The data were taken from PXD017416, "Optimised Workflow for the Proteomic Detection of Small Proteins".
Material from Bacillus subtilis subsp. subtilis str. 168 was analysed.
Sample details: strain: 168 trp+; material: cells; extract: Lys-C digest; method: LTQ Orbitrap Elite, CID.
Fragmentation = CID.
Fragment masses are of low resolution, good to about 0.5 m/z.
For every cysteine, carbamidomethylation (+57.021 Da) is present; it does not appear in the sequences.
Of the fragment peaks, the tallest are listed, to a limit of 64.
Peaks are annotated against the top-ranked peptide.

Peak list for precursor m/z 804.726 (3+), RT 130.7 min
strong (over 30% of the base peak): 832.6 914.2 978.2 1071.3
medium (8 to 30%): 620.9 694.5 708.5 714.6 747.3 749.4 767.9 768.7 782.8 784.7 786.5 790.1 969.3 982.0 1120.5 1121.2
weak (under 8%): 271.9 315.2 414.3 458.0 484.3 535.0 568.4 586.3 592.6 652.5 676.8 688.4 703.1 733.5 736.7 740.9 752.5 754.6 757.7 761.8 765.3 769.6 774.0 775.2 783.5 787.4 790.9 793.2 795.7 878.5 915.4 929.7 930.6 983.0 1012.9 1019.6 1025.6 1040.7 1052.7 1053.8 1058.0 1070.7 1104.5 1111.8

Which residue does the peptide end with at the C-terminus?
That is lysine (K).

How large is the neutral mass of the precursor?
(m/z − 1.00728) × 3 = 2411.156 Da.

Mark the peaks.
484.3 = y4, 535.0 = y9++, 592.6 = y10++ +D, 620.9 = y11++ +G, 694.5 = y12++ +F, 767.9 = y13++ +F, 832.6 = y14++ +E, 914.2 = y15++ +Y, 978.2 = y16++ +Q, 1071.3 = y17++ +W, 714.6 = y17+++, 1120.5 = y18++ +V, 747.3 = y18+++, 586.3 = b4, 749.4 = b5 +Y, 878.5 = b6 +E, 1025.6 = b7 +F, 568.4 = b4-H2O, 969.3 = y16-H2O++ or y16-NH3++

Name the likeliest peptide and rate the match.
(+43.01)-EVWQYEFFGDLRTVDTHVK, highly likely, 90%

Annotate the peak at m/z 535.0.
m/z 535.0 is y9++: the last 9 residues (LRTVDTHVK), charge 2+.

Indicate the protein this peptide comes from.
Transcriptional regulatory protein ResD (resD, P35163), residues 190 to 208.

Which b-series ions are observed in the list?
b4, b5, b6 and b7.

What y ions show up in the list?
y4, y9, y10, y11, y12, y13, y14, y15, y16, y17 and y18.